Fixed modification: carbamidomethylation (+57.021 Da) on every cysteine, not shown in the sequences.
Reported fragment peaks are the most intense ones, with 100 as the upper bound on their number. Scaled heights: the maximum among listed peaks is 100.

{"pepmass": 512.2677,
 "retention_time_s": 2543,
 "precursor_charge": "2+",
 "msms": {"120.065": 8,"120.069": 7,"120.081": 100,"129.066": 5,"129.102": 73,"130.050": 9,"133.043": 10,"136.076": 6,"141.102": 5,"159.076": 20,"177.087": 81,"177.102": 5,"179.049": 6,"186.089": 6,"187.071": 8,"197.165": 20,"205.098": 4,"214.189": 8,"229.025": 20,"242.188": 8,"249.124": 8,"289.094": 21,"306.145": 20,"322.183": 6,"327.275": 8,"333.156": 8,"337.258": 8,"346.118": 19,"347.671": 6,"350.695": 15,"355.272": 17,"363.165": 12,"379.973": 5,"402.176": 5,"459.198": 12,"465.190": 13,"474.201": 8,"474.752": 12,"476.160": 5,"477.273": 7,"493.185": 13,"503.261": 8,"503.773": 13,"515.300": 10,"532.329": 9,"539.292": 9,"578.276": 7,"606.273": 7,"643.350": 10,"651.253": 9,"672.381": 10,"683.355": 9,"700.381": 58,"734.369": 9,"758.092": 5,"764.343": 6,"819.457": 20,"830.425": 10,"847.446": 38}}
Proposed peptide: KIICQGFTG [0.99]
Mods: only the fixed ones | Elemental formula: C45H74N12O13S | Theoretical neutral mass: 1022.5219 Da | Precursor error: -1.0 ppm | Cleavages seen: 7 of 8 | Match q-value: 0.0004 | Species: Homo sapiens | Precursor neutral mass: 1022.521 Da
Ions assigned: imm F (120.08) | imm C(cam) (133.04) | y2-H2O (159.08) | y2 (177.09) | int(GF-CO) (177.10) | int(GF) (205.10) | a2 (214.19) | b2 (242.19) | int(FT) (249.12) | int(CQ) (289.09) | y3-H2O (306.15) | b5²⁺ (322.18) | a3 (327.28) | int(QGF) (333.16) | b3-H2O (337.26) | int(CQG) (346.12) | b6²⁺ (350.70) | b3 (355.27) | y4-H2O (363.17) | b8²⁺ (474.75) | int(CQGF) (493.19) | prec-H2O²⁺ (503.26) | b4 (515.30) | b5 (643.35) | y6-H2O (651.25) | a6 (672.38) | b6-NH3 (683.36) | b6 (700.38) | y7-H2O (764.34) | a7 (819.46) | b7-NH3 (830.43) | b7 (847.45)

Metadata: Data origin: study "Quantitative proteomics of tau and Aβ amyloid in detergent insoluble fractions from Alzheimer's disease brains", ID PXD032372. Material from Homo sapiens was analysed. The sample: material: frontal cortex; clinical group: Alzheimer's disease. Digestion enzyme: Lys-N. The spectra come from Orbitrap Eclipse, and fragmentation was by HCD.